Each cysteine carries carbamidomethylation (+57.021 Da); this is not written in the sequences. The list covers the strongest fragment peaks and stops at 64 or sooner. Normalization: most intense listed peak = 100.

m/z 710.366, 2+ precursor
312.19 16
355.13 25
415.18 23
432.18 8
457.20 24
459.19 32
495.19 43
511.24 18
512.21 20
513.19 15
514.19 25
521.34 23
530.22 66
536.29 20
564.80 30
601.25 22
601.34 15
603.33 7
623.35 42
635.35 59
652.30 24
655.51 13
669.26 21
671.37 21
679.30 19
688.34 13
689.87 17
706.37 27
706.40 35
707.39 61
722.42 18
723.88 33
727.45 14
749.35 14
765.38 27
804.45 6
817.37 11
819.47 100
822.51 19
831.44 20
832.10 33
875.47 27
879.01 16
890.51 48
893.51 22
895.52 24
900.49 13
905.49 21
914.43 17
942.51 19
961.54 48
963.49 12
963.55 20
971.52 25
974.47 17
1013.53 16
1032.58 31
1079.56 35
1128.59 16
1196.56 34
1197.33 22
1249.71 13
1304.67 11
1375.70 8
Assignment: SADNAAALAEFLAR (99%)
Modified residues: none | Monoisotopic mass: 1418.7154 Da | Explained intensity: 31% | Backbone bonds with an ion: 7 of 13 | Protein's organism: Chlamydomonas reinhardtii | Observed mass: 1418.717 Da
Matched peaks: 459.19 [b5] | 512.21 [b6-H2O] | 513.19 [b6-NH3] | 530.22 [b6] | 601.25 [b7] | 635.35 [y5] | 706.40 [y6] | 819.47 [y7] | 890.51 [y8] | 914.43 [b10] | 961.54 [y9] | 1032.58 [y10]

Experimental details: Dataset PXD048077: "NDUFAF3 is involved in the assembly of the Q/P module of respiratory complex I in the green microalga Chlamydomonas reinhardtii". Origin (species): Chlamydomonas reinhardtii. Sample details: material: purified mitochondria; extract: immunoprecipitation eluate. Proteins were subjected to digestion with trypsin. MS/MS acquired on Q Exactive.